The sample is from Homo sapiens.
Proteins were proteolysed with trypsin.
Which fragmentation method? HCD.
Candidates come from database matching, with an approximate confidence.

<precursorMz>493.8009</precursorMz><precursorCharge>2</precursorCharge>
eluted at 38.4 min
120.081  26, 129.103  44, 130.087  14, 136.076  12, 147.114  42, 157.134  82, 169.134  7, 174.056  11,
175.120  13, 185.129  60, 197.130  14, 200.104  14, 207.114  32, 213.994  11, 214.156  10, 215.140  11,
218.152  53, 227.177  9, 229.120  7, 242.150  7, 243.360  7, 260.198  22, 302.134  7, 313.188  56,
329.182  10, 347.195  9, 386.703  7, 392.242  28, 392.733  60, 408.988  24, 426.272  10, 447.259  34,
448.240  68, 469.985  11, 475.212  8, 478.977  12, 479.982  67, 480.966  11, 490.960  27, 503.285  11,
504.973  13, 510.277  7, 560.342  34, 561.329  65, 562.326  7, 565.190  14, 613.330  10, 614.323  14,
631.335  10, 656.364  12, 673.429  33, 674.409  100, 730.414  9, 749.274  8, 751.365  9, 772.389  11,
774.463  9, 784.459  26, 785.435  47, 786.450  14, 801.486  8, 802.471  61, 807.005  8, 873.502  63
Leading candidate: LAQLITQ[+0.9840]AK [very strong, 99%]
Formula: C44H79N11O14 | Calculated monoisotopic mass: 985.5808 Da | Precursor mass error: +6.5 ppm | Intensity explained: 60% | Bonds covered: 8 of 8 | Organism: Homo sapiens | Order not shown by the fragments: none
Explained peaks: 129.103 y1-H2O | 130.087 y1-NH3 | 147.114 y1 | 157.134 a2 | 185.129 b2 | 197.130 int. IT-H2O | 200.104 int. AQ | 214.156 int. QL-CO | 215.140 int. IT | 218.152 y2 | 227.177 int. LI | 242.150 int. QL | 302.134 int. TQ[+0.9840]A | 313.188 b3 | 329.182 y3-H2O | 347.195 y3 | 392.733 y7-H2O^2+ | 426.272 b4 | 448.240 y4 | 561.329 y5 | 674.409 y6 | 784.459 y7-H2O | 785.435 y7-NH3 | 802.471 y7 | 873.502 y8